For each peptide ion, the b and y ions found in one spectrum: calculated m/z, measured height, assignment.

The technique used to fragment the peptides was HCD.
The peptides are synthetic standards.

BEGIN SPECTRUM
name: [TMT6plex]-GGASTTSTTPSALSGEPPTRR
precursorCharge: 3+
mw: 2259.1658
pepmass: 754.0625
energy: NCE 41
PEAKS
mass_to_charge:313.690; intensity:1.000; ion:y5++
mass_to_charge:175.119; intensity:0.700; ion:y1
mass_to_charge:603.330; intensity:0.570; ion:b5
mass_to_charge:626.373; intensity:0.510; ion:y5
mass_to_charge:704.378; intensity:0.490; ion:b6
mass_to_charge:791.410; intensity:0.480; ion:b7
mass_to_charge:502.282; intensity:0.360; ion:b4
mass_to_charge:993.505; intensity:0.360; ion:b9
mass_to_charge:634.341; intensity:0.320; ion:y12++
mass_to_charge:415.250; intensity:0.310; ion:b3
mass_to_charge:892.457; intensity:0.290; ion:b8
mass_to_charge:899.469; intensity:0.210; ion:y8
mass_to_charge:1267.675; intensity:0.130; ion:y12
mass_to_charge:529.320; intensity:0.120; ion:y4
mass_to_charge:265.164; intensity:0.110; ion:y4++
mass_to_charge:1012.553; intensity:0.090; ion:y9
mass_to_charge:755.416; intensity:0.080; ion:y6
mass_to_charge:287.192; intensity:0.070; ion:b1
mass_to_charge:1043.534; intensity:0.070; ion:b20++
mass_to_charge:344.213; intensity:0.060; ion:b2
END SPECTRUM

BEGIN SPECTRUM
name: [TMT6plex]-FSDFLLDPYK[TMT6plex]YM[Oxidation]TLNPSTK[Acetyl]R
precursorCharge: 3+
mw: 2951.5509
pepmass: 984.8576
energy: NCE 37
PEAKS
mass_to_charge:1067.561; intensity:1.000; ion:b7
mass_to_charge:579.298; intensity:0.710; ion:b3
mass_to_charge:726.366; intensity:0.290; ion:b4
mass_to_charge:839.450; intensity:0.270; ion:b5
mass_to_charge:377.239; intensity:0.240; ion:b1
mass_to_charge:630.357; intensity:0.230; ion:y5
mass_to_charge:943.506; intensity:0.230; ion:y13++
mass_to_charge:175.119; intensity:0.220; ion:y1
mass_to_charge:857.484; intensity:0.180; ion:y7
mass_to_charge:952.534; intensity:0.160; ion:b6
mass_to_charge:842.971; intensity:0.130; ion:b10++
mass_to_charge:924.503; intensity:0.110; ion:b11++
mass_to_charge:958.532; intensity:0.110; ion:y8
mass_to_charge:464.271; intensity:0.090; ion:b2
mass_to_charge:744.400; intensity:0.090; ion:y6
mass_to_charge:345.224; intensity:0.040; ion:y2
mass_to_charge:429.246; intensity:0.040; ion:y7++
mass_to_charge:1105.567; intensity:0.040; ion:y9
mass_to_charge:446.272; intensity:0.030; ion:y3
mass_to_charge:813.448; intensity:0.030; ion:y11++
mass_to_charge:533.304; intensity:0.020; ion:y4
END SPECTRUM

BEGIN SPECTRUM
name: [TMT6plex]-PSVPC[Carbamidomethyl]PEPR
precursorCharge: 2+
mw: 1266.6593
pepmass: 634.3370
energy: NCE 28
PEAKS
mass_to_charge:272.172; intensity:1.000; ion:y2
mass_to_charge:996.502; intensity:0.440; ion:b7
mass_to_charge:513.323; intensity:0.330; ion:b3
mass_to_charge:175.119; intensity:0.190; ion:y1
mass_to_charge:755.350; intensity:0.180; ion:y6
mass_to_charge:770.407; intensity:0.090; ion:b5
mass_to_charge:414.255; intensity:0.080; ion:b2
mass_to_charge:854.419; intensity:0.030; ion:y7
mass_to_charge:498.267; intensity:0.020; ion:y4
END SPECTRUM

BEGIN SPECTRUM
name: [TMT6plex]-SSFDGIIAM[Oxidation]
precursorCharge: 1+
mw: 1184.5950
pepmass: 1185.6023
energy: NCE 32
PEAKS
mass_to_charge:836.435; intensity:1.000; ion:b6
mass_to_charge:666.330; intensity:0.850; ion:b4
mass_to_charge:949.519; intensity:0.710; ion:b7
mass_to_charge:723.351; intensity:0.560; ion:b5
mass_to_charge:1020.556; intensity:0.400; ion:b8
mass_to_charge:551.303; intensity:0.100; ion:b3
mass_to_charge:404.234; intensity:0.090; ion:b2
mass_to_charge:317.202; intensity:0.060; ion:b1
mass_to_charge:166.053; intensity:0.020; ion:y1
mass_to_charge:237.090; intensity:0.020; ion:y2
END SPECTRUM